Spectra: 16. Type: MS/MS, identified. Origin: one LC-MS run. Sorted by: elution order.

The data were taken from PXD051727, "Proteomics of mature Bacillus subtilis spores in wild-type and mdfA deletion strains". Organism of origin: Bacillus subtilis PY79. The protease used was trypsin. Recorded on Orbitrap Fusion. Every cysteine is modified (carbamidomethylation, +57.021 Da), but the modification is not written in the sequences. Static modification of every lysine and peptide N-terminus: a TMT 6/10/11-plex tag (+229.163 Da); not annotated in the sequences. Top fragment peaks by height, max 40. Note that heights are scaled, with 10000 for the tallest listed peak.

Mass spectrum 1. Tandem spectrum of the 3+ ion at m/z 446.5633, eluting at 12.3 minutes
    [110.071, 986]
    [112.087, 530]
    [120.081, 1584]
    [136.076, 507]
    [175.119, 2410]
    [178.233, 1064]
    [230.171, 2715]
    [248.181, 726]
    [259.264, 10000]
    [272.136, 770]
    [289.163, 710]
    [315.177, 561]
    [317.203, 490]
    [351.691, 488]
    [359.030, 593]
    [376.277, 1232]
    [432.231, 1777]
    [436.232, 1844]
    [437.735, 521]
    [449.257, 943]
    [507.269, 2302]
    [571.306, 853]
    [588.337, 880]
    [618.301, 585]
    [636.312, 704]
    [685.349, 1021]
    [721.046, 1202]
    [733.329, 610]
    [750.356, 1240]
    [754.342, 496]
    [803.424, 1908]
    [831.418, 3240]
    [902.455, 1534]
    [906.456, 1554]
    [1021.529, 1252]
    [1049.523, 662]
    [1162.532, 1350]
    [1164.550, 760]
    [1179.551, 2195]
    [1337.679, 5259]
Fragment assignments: 175.119 -> y1 +R; 289.163 -> y2 +N; 436.232 -> y3 +F; 507.269 -> y4 +A; 636.312 -> y5 +E; 750.356 -> y6 +N; 906.456 -> y7 +R; 317.203 -> b1 +S; 432.231 -> b2 +D; 588.337 -> b3 +R; 351.691 -> b4^2 +N; 831.418 -> b5 +E; 902.455 -> b6 +A; 1049.523 -> b7 +F; 272.136 -> y2-NH3; 618.301 -> y5-H2O; 733.329 -> y6-NH3; 571.306 -> b3-NH3; 685.349 -> b4-NH3; 803.424 -> a5; 1021.529 -> a7; 1337.679 -> parent; 112.087 -> R-NH3 immonium; 120.081 -> F immonium; 230.171 -> tag ion
Proposed peptide: SDRNEAFNR (very strong)
Error: -0.4 ppm
Matched intensity: 61%
Bonds covered: 8 of 8

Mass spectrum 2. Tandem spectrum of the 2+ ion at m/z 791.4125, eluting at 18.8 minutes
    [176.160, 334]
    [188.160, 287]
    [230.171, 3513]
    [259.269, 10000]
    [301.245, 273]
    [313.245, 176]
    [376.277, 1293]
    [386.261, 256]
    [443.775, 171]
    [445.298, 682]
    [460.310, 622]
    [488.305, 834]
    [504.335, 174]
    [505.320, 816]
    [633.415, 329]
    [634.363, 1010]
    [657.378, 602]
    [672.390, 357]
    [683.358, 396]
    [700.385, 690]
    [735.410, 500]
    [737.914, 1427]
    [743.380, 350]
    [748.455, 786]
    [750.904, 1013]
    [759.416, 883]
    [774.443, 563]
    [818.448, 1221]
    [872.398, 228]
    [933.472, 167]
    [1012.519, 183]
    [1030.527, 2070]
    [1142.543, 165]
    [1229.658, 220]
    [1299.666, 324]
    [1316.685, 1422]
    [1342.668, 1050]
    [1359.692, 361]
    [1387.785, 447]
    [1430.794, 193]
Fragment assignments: 376.277 -> y1 +K; 504.335 -> y2 +Q; 230.171 -> tag ion
Proposed peptide: YAQNEQDQK (strong)
Error: -6.1 ppm
Matched intensity: 14%
Bonds covered: 2 of 8

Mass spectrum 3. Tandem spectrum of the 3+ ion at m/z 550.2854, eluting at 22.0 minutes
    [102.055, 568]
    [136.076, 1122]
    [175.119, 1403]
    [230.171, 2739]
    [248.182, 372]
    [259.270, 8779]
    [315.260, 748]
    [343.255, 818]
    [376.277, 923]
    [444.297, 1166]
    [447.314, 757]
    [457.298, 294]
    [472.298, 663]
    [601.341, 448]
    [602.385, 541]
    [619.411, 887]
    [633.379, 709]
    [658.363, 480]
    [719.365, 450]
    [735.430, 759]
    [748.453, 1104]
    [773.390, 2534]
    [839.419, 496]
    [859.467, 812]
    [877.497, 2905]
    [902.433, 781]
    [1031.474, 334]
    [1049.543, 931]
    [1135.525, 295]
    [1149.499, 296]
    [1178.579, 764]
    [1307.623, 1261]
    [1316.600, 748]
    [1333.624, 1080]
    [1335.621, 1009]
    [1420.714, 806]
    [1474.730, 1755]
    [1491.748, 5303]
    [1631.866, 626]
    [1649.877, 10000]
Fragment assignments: 175.119 -> y1 +R; 343.255 -> b1 +L; 457.298 -> b2 +N; 1474.730 -> b11; 315.260 -> a1; 230.171 -> tag ion
Proposed peptide: LNSQSDDTDIRR (strong)
Error: -2.1 ppm
Matched intensity: 13%
Bonds covered: 3 of 11

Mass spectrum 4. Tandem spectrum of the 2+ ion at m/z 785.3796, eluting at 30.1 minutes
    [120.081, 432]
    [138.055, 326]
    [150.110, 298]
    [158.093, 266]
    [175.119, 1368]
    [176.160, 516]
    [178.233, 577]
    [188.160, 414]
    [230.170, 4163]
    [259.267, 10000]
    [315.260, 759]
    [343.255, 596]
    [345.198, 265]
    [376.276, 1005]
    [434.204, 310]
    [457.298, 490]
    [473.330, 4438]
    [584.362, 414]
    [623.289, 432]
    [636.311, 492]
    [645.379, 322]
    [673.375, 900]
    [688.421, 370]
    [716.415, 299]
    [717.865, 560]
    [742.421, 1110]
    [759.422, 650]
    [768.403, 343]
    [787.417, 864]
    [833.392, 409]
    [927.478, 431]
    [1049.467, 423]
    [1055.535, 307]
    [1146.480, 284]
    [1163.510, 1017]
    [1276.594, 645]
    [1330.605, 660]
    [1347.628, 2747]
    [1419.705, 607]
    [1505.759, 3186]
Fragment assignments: 175.119 -> y1 +R; 636.311 -> y5; 343.255 -> b1 +I; 457.298 -> b2 +N; 673.375 -> b4 +SE; 787.417 -> b5 +N; 158.093 -> y1-NH3; 434.204 -> y3-NH3; 833.392 -> y7-CH4SO; 1049.467 -> y9-CH4SO; 1163.510 -> y10-CH4SO; 927.478 -> b7-CH4SO; 1055.535 -> b8-CH4SO; 315.260 -> a1; 645.379 -> a4; 759.422 -> a5; 120.081 -> F immonium; 230.170 -> tag ion
Proposed peptide: INSENM[Oxidation]GQFER (strong)
Error: -0.6 ppm
Matched intensity: 32%
Bonds covered: 6 of 10

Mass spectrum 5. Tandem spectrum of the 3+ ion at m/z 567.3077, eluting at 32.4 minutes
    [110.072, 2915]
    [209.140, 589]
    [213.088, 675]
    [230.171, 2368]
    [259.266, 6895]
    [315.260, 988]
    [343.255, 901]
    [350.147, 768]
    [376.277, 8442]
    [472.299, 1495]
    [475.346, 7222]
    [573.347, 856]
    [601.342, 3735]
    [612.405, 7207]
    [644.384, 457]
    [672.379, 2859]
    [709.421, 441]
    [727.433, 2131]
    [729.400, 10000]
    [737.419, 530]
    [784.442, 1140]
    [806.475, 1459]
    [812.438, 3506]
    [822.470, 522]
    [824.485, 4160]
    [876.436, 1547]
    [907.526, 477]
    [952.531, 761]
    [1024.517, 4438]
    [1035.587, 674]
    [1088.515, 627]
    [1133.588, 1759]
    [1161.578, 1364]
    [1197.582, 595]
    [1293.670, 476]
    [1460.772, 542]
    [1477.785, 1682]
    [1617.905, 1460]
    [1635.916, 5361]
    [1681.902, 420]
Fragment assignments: 376.277 -> y1 +K; 475.346 -> y2 +V; 612.405 -> y3 +H; 727.433 -> y4 +D; 824.485 -> y5 +P; 343.255 -> b1 +I; 472.299 -> b2 +E; 601.342 -> b3 +E; 672.379 -> b4 +A; 729.400 -> b5 +G; 876.436 -> b6 +M[Oxidation]; 1088.515 -> b8 +PD; 709.421 -> y4-H2O; 806.475 -> y5-H2O; 907.526 -> y6-CH4SO; 1035.587 -> y8-CH4SO; 1293.670 -> y10-CH4SO; 812.438 -> b6-CH4SO; 1024.517 -> b8-CH4SO; 1161.578 -> b9-CH4SO; 315.260 -> a1; 573.347 -> a3; 644.384 -> a4; 213.088 -> int. PD; 350.147 -> int. PDH; 110.072 -> H immonium; 230.171 -> tag ion
Proposed peptide: IEEAGM[Oxidation]PDHVK (very strong)
Error: -0.2 ppm
Matched intensity: 76%
Bonds covered: 10 of 10

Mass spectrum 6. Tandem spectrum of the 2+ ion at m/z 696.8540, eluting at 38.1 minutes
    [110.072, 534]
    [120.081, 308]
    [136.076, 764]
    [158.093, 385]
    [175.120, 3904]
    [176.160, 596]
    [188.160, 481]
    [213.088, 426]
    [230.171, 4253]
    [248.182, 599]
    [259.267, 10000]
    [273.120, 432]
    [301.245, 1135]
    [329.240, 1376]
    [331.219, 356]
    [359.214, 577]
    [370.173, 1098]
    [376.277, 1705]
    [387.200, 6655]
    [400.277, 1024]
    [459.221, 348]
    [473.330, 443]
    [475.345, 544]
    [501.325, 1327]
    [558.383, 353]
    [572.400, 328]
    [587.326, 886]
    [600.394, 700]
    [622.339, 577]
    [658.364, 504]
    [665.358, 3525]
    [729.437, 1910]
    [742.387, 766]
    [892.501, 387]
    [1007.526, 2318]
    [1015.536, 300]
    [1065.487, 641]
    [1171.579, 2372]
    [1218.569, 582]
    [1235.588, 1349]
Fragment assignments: 175.120 -> y1 +R; 359.214 -> b1 +E; 587.326 -> b3 +ID; 658.364 -> b4 +A; 158.093 -> y1-NH3; 742.387 -> y8-CH4SO; 331.219 -> a1; 230.171 -> tag ion
Proposed peptide: EIDALGGEM[Oxidation]GR (strong)
Error: +1.2 ppm
Matched intensity: 20%
Bonds covered: 4 of 10

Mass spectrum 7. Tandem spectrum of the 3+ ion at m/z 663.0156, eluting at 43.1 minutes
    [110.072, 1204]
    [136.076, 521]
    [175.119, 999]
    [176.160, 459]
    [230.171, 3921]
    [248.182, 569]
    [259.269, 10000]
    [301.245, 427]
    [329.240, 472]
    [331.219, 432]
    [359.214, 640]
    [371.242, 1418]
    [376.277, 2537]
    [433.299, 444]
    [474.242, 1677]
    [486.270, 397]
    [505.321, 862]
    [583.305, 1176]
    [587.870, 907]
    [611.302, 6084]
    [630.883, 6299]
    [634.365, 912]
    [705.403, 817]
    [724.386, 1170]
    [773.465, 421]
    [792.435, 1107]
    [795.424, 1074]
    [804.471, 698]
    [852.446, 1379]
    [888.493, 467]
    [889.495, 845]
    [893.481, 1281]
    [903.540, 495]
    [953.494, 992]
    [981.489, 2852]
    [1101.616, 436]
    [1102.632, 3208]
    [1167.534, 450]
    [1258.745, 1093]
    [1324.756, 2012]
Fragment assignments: 376.277 -> y1 +K; 505.321 -> y2 +E; 634.365 -> y3 +E; 705.403 -> y4 +A; 792.435 -> y5 +S; 893.481 -> y6 +T; 359.214 -> b1 +E; 474.242 -> b2 +D; 611.302 -> b3 +H; 724.386 -> b4 +I; 795.424 -> b5 +A; 852.446 -> b6 +G; 981.489 -> b7 +E; 331.219 -> a1; 583.305 -> a3; 953.494 -> a7; 110.072 -> H immonium; 230.171 -> tag ion
Proposed peptide: EDHIAGEITSAEEK (very strong)
Error: -3.1 ppm
Matched intensity: 48%
Bonds covered: 13 of 13

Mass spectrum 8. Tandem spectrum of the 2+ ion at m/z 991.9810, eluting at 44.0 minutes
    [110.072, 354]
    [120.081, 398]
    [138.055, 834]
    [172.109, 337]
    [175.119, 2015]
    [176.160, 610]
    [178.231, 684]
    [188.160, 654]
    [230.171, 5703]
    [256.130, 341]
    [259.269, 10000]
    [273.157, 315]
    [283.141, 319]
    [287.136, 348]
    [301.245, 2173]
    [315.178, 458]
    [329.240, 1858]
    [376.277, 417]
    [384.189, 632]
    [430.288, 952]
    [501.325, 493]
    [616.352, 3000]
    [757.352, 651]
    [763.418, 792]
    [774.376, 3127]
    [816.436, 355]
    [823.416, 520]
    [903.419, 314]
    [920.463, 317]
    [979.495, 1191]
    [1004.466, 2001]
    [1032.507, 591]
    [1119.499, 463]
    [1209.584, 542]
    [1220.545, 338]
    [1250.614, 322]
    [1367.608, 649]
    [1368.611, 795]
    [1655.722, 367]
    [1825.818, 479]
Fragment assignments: 175.119 -> y1 +R; 774.376 -> y7; 903.419 -> y8 +E; 1004.466 -> y9 +T; 1119.499 -> y10 +D; 1220.545 -> y11 +T; 1367.608 -> y12 +F; 329.240 -> b1 +V; 430.288 -> b2 +T; 501.325 -> b3 +A; 616.352 -> b4 +D; 763.418 -> b5 +F; 979.495 -> b7 +TD; 1209.584 -> b9 +TE; 287.136 -> y2-NH3; 757.352 -> y7-NH3; 301.245 -> a1; 256.130 -> int. PSA; 384.189 -> int. PSAQ; 120.081 -> F immonium; 230.171 -> tag ion; 1368.611 -> y12 iso1
Proposed peptide: VTADFTDTEPSAQSER (very strong)
Error: +2.2 ppm
Matched intensity: 62%
Bonds covered: 10 of 15

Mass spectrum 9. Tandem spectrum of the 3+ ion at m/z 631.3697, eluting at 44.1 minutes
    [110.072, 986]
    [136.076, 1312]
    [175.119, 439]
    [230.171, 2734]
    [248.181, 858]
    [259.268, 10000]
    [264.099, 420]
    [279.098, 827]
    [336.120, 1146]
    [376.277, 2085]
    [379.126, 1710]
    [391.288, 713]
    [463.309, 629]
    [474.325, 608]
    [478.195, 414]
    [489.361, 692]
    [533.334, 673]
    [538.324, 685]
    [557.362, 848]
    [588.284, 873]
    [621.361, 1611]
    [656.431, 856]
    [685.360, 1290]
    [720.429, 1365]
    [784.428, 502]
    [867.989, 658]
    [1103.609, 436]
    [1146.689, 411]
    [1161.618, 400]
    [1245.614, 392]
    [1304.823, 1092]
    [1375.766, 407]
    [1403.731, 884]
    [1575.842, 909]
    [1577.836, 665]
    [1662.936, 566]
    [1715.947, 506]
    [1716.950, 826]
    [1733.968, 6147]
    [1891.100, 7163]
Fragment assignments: 376.277 -> y1 +K; 489.361 -> y2 +I; 1304.823 -> y7; 588.284 -> b3 +END; 1161.618 -> b6 +SEK; 230.171 -> tag ion
Proposed peptide: ENDSEKLEIK (strong)
Error: +0.1 ppm
Matched intensity: 14%
Bonds covered: 4 of 9

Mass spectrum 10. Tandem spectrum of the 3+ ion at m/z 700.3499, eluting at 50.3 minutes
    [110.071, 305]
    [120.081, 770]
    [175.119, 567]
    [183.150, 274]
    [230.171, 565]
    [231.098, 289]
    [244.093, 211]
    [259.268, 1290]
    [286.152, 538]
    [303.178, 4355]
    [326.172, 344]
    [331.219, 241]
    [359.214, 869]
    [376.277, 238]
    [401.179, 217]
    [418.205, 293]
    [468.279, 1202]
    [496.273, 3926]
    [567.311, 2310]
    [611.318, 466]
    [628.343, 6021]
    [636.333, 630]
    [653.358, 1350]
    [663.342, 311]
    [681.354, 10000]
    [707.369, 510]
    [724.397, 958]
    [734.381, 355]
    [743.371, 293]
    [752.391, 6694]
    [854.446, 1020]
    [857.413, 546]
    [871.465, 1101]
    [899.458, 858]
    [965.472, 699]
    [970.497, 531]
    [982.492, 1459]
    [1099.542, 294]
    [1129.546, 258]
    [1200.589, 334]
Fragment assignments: 175.119 -> y1 +R; 303.178 -> y2 +Q; 418.205 -> y3 +D; 628.343 -> y5 +PI; 743.371 -> y6 +D; 857.413 -> y7 +N; 970.497 -> y8 +L; 1099.542 -> y9 +E; 1200.589 -> y10 +T; 359.214 -> b1 +E; 496.273 -> b2 +H; 567.311 -> b3 +A; 681.354 -> b4 +N; 752.391 -> b5 +A; 899.458 -> b6 +F; 1129.546 -> b8 +TE; 286.152 -> y2-NH3; 401.179 -> y3-NH3; 611.318 -> y5-NH3; 663.342 -> b4-H2O; 734.381 -> b5-H2O; 982.492 -> b7-H2O; 331.219 -> a1; 468.279 -> a2; 653.358 -> a4; 724.397 -> a5; 871.465 -> a6; 231.098 -> int. TE; 244.093 -> int. DQ; 326.172 -> int. DPI; 110.071 -> H immonium; 120.081 -> F immonium; 230.171 -> tag ion
Proposed peptide: EHANAFTELNDPIDQR (very strong)
Error: -0.2 ppm
Matched intensity: 91%
Bonds covered: 14 of 15

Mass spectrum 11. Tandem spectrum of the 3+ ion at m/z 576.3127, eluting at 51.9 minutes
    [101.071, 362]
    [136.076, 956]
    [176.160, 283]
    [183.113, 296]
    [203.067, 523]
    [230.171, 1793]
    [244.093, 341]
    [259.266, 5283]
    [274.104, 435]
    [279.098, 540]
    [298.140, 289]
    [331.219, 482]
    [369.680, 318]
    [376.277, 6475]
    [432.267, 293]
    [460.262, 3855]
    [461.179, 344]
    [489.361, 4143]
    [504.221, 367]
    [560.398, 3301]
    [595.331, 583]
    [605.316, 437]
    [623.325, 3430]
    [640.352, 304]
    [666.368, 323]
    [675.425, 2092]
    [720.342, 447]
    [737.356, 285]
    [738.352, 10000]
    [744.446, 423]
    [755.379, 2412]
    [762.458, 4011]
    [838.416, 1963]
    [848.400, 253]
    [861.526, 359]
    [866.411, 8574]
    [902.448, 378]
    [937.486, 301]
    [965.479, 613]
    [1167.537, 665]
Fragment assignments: 376.277 -> y1 +K; 489.361 -> y2 +L; 560.398 -> y3 +A; 675.425 -> y4 +D; 762.458 -> y5 +S; 861.526 -> y6 +V; 331.219 -> b1 +T; 460.262 -> b2 +E; 623.325 -> b3 +Y; 738.352 -> b4 +D; 866.411 -> b5 +Q; 965.479 -> b6 +V; 1167.537 -> b8 +SD; 744.446 -> y5-H2O; 605.316 -> b3-H2O; 720.342 -> b4-H2O; 848.400 -> b5-H2O; 432.267 -> a2; 595.331 -> a3; 838.416 -> a5; 937.486 -> a6; 203.067 -> int. SD; 244.093 -> int. DQ; 274.104 -> int. SDA; 279.098 -> int. YD; 101.071 -> Q immonium; 136.076 -> Y immonium; 230.171 -> tag ion
Proposed peptide: TEYDQVSDALK (very strong)
Error: -1.6 ppm
Matched intensity: 84%
Bonds covered: 10 of 10

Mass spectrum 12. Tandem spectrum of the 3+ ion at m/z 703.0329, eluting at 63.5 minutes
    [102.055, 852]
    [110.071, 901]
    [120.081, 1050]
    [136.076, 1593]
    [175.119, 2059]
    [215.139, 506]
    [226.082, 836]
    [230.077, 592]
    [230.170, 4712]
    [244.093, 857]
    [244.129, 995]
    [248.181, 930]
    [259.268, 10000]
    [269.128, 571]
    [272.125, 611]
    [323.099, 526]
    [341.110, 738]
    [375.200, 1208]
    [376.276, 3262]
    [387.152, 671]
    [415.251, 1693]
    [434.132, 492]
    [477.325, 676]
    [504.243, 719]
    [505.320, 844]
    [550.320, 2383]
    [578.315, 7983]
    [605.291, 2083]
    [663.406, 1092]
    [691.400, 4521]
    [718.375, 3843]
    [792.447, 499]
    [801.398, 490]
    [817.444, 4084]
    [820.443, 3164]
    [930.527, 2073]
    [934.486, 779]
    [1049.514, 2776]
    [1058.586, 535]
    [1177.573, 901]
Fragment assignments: 175.119 -> y1 +R; 375.200 -> y3 +AE; 504.243 -> y4 +E; 605.291 -> y5 +T; 718.375 -> y6 +L; 817.444 -> y7 +V; 930.527 -> y8 +L; 1058.586 -> y9 +Q; 415.251 -> b3 +GAG; 578.315 -> b4 +Y; 691.400 -> b5 +I; 820.443 -> b6 +E; 934.486 -> b7 +N; 1049.514 -> b8 +D; 1177.573 -> b9 +Q; 550.320 -> a4; 663.406 -> a5; 792.447 -> a6; 215.139 -> int. LT; 226.082 -> int. EN-H2O; 230.077 -> int. ND; 244.093 -> int. EN; 102.055 -> E immonium; 136.076 -> Y immonium; 230.170 -> tag ion
Proposed peptide: GAGYIENDQLVLTEAER (very strong)
Error: -1.3 ppm
Matched intensity: 70%
Bonds covered: 13 of 16

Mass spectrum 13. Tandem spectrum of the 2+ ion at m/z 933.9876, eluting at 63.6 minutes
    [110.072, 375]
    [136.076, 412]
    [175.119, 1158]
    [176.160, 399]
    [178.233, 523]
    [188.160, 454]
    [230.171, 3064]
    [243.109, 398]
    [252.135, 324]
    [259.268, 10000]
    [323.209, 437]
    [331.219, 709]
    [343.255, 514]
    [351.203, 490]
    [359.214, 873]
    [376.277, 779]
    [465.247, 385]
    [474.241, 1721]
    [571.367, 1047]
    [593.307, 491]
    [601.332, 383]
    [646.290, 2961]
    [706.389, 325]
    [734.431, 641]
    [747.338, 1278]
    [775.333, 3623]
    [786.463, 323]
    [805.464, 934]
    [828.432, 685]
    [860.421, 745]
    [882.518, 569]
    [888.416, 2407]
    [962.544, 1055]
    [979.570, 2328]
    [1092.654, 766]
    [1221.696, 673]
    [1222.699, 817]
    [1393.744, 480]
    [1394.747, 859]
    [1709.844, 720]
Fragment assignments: 175.119 -> y1 +R; 882.518 -> y8; 979.570 -> y9 +P; 1092.654 -> y10 +L; 1221.696 -> y11 +E; 1393.744 -> y13 +GD; 359.214 -> b1 +E; 474.241 -> b2 +D; 646.290 -> b4 +GD; 775.333 -> b5 +E; 888.416 -> b6 +L; 962.544 -> y9-NH3; 331.219 -> a1; 747.338 -> a5; 860.421 -> a6; 243.109 -> int. NQ; 252.135 -> int. PPG; 351.203 -> int. PPGV; 465.247 -> int. PPGVN; 593.307 -> int. PPGVNQ; 230.171 -> tag ion; 1222.699 -> y11 iso1
Proposed peptide: EDGDELPPGVNQLVR (very strong)
Error: -4.3 ppm
Matched intensity: 58%
Bonds covered: 7 of 14

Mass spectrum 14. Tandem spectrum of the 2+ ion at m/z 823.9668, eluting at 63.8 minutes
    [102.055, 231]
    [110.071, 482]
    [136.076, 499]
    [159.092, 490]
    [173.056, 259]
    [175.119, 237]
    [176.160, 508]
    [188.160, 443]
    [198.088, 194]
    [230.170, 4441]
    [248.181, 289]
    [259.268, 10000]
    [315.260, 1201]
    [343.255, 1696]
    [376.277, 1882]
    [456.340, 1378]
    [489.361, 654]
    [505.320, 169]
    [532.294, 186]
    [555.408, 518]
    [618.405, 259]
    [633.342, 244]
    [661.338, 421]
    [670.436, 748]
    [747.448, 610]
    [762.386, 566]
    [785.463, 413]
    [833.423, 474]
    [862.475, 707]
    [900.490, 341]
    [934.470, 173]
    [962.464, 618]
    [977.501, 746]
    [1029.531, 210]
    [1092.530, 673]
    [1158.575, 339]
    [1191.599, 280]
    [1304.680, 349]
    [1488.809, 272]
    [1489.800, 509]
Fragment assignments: 376.277 -> y1 +K; 489.361 -> y2 +L; 618.405 -> y3 +E; 747.448 -> y4 +E; 862.475 -> y5 +D; 977.501 -> y6 +D; 1092.530 -> y7 +D; 1191.599 -> y8 +V; 1304.680 -> y9 +L; 343.255 -> b1 +I; 456.340 -> b2 +L; 555.408 -> b3 +V; 670.436 -> b4 +D; 785.463 -> b5 +D; 900.490 -> b6 +D; 1029.531 -> b7 +E; 1158.575 -> b8 +E; 315.260 -> a1; 102.055 -> E immonium; 230.170 -> tag ion
Proposed peptide: ILVDDDEELK (very strong)
Error: +0.6 ppm
Matched intensity: 51%
Bonds covered: 9 of 9

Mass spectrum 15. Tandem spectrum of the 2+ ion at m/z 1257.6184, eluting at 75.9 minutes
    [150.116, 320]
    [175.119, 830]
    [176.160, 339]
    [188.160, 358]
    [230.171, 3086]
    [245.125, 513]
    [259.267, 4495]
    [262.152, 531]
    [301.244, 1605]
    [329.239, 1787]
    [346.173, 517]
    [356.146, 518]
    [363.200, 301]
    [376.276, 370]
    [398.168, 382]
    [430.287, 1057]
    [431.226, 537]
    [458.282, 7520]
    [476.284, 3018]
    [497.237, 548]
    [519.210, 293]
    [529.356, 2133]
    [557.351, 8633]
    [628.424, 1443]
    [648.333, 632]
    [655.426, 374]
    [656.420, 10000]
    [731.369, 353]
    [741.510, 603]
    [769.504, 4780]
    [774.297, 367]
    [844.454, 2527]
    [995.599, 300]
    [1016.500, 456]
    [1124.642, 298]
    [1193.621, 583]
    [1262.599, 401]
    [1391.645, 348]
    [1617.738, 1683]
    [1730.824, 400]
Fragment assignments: 175.119 -> y1 +R; 262.152 -> y2 +S; 363.200 -> y3 +T; 476.284 -> y4 +I; 648.333 -> y6 +GD; 329.239 -> b1 +V; 458.282 -> b2 +E; 557.351 -> b3 +V; 656.420 -> b4 +V; 769.504 -> b5 +I; 995.599 -> b7 +PE; 1124.642 -> b8 +E; 245.125 -> y2-NH3; 346.173 -> y3-NH3; 731.369 -> y7-CH4SO; 844.454 -> y8-CH4SO; 1016.500 -> y10-CH4SO; 301.244 -> a1; 430.287 -> a2; 529.356 -> a3; 628.424 -> a4; 741.510 -> a5; 356.146 -> int. PEE; 519.210 -> int. PEEY; 230.171 -> tag ion
Proposed peptide: VEVVIPEEYM[Oxidation]GDIM[Oxidation]GDITSR (very strong)
Error: -0.4 ppm
Matched intensity: 82%
Bonds covered: 12 of 19

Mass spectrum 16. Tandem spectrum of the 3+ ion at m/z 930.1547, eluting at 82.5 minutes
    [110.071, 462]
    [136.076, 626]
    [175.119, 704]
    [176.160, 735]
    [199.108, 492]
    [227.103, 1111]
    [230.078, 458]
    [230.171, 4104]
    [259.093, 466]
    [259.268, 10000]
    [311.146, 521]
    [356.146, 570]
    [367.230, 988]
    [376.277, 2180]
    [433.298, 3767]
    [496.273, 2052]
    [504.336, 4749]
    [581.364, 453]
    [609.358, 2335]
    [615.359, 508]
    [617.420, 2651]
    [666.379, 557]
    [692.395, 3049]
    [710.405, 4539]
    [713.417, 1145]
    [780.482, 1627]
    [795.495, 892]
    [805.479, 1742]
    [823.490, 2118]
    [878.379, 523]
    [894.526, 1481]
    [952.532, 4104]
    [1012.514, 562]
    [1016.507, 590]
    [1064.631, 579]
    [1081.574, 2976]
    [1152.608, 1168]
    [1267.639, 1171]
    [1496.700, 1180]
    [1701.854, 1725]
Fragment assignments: 376.277 -> y1 +K; 433.298 -> y2 +G; 504.336 -> y3 +A; 617.420 -> y4 +L; 780.482 -> y5 +Y; 894.526 -> y6 +N; 1064.631 -> y8 +GL; 367.230 -> b1 +H; 496.273 -> b2 +E; 609.358 -> b3 +L; 710.405 -> b4 +T; 823.490 -> b5 +I; 952.532 -> b6 +E; 1081.574 -> b7 +E; 1152.608 -> b8 +A; 1267.639 -> b9 +D; 1496.700 -> b11 +ND; 692.395 -> b4-H2O; 805.479 -> b5-H2O; 581.364 -> a3; 795.495 -> a5; 230.078 -> int. DN; 259.093 -> int. EE; 110.071 -> H immonium; 136.076 -> Y immonium; 230.171 -> tag ion
Proposed peptide: HELTIEEADNDLDGLNYLAGK (very strong)
Error: +3.2 ppm
Matched intensity: 72%
Bonds covered: 17 of 20